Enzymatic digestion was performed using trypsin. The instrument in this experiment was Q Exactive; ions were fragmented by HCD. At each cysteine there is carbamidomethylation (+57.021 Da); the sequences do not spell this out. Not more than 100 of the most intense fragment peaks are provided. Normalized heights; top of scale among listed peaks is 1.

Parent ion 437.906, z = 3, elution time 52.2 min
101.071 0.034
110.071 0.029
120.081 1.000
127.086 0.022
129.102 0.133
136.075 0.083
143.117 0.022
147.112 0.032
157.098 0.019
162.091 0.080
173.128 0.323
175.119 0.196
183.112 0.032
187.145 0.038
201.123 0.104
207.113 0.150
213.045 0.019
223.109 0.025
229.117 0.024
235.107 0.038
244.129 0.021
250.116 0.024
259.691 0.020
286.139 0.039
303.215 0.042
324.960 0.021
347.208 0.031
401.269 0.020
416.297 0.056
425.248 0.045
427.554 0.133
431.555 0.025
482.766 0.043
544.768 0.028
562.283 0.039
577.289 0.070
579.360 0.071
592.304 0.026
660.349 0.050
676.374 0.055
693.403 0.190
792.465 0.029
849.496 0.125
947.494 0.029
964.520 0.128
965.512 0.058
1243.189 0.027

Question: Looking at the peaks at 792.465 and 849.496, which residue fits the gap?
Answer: The gap equals 57.031 and corresponds to glycine (G), which has a residue mass of 57.021.

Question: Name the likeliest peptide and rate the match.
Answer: FSLDGVNYIKR
Certainty: 99%

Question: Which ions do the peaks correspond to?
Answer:
120.081,immonium F
173.128,SL-CO internal
175.119,y1
693.403,y5
207.113,a2
129.102,GV-CO internal
964.520,y8
849.496,y7
201.123,SL internal
136.075,immonium Y
579.360,y4
416.297,y3
676.374,y5-NH3
425.248,y7++
482.766,y8++
303.215,y2
286.139,LDG internal
235.107,b2
183.112,SL-H2O internal
347.208,y5++
947.494,y8-NH3
792.465,y6
229.117,LD internal
157.098,GV internal